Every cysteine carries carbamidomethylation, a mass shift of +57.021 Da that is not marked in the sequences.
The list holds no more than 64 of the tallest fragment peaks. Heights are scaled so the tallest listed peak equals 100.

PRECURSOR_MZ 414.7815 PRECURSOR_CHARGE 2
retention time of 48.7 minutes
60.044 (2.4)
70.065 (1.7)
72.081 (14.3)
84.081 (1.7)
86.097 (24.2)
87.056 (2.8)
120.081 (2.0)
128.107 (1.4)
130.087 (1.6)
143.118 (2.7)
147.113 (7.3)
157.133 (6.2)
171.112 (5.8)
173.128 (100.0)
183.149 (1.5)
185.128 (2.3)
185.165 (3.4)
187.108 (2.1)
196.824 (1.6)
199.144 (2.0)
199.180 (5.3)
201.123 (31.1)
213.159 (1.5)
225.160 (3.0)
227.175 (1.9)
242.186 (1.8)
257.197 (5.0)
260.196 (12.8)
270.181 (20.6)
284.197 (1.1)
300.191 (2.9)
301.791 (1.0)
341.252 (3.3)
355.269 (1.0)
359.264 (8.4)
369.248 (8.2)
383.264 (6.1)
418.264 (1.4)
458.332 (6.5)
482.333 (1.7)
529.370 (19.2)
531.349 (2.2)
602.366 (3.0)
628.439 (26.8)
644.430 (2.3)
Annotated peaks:
y1 +K: 147.113
y2 +L: 260.196
y3 +V: 359.264
y4 +V: 458.332
y5 +A: 529.370
y6 +V: 628.439
b2 +SL: 201.123
b3 +V: 300.191
y1-NH3: 130.087
y2-H2O: 242.186
y3-H2O: 341.252
a1: 60.044
a2: 173.128
int VA-CO: 143.118
int VA: 171.112
int LV-CO: 185.165
int VV: 199.144
int LV: 213.159
int VAV: 270.181
int LVA: 284.197
int VAVV: 369.248
int LVAV: 383.264
Imm-V: 72.081
Imm-K-NH3: 84.081
Imm-L/I: 86.097
Suggested sequence: SLVAVVLK
How sure: 0.99
Molecular formula: C39H73N9O10 | Monoisotopic mass: 827.5480 Da | Precursor mass error: +0.5 ppm | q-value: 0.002 | Taxon: Sordaria macrospora | Observed mass: 827.548 Da | Peptide ends: one end was not made by the enzyme

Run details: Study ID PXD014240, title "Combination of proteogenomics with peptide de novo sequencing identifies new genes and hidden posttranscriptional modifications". Taxonomy: Sordaria macrospora. Sample details: strain: R19027 (wild type); genotype: wild type; genome: PRJNA391581; material: mycelium; time: 7 days; medium: BMM liquid medium; method: trypsin digestion, pH 8. Protease: trypsin.